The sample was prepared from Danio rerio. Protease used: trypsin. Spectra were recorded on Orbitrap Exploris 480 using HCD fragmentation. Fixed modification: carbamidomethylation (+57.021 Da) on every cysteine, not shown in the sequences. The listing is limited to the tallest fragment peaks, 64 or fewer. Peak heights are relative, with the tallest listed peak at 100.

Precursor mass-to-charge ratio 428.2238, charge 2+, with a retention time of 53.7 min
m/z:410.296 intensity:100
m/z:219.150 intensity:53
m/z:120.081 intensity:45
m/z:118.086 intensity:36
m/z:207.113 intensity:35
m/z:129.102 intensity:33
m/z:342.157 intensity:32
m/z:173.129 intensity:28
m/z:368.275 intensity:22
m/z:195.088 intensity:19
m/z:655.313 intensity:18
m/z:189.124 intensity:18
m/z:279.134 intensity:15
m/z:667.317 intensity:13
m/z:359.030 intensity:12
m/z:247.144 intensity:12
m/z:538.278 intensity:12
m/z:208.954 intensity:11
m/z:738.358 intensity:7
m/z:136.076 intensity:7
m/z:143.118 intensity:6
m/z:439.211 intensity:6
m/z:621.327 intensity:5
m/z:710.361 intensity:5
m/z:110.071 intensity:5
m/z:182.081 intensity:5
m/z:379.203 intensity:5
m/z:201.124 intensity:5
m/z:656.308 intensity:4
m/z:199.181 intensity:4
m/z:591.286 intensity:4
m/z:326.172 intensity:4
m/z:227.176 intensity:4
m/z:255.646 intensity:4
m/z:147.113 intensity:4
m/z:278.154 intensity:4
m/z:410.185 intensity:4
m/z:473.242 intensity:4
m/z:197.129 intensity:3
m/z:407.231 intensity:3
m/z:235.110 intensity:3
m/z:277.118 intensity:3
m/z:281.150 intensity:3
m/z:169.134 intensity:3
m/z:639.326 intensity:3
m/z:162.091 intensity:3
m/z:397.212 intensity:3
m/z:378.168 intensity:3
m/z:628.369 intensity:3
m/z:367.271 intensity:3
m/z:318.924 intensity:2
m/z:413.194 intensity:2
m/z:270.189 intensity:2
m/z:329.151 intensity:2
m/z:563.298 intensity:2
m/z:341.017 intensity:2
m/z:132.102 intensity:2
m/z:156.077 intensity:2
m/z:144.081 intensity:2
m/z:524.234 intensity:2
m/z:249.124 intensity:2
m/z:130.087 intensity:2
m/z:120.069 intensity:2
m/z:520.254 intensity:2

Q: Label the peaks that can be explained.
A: 118.09 y(1)+ | 189.12 y(2)+ | 195.09 b(2)+ | 342.16 b(3)+ | 439.21 b(4)+ | 538.28 b(5)+ | 667.32 b(6)+ | 738.36 b(7)+ | 639.33 a(6)+ | 710.36 a(7)+ | 326.17 internal PVE | 397.21 internal PVEA | 473.24 internal FPVE | 110.07 H immonium | 120.08 F immonium

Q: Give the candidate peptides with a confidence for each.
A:
#1 GHFPVEAV, probability 99%

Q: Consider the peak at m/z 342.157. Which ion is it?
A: The peak at m/z 342.157 belongs to b(3)+, i.e. the first 3 residues (GHF), charge 1+.

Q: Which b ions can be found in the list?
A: b2, b3, b4, b5, b6 and b7.

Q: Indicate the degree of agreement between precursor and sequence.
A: By calculation the m/z is 428.2216, which means an error of +5.1 ppm.

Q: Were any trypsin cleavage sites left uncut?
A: No missed sites.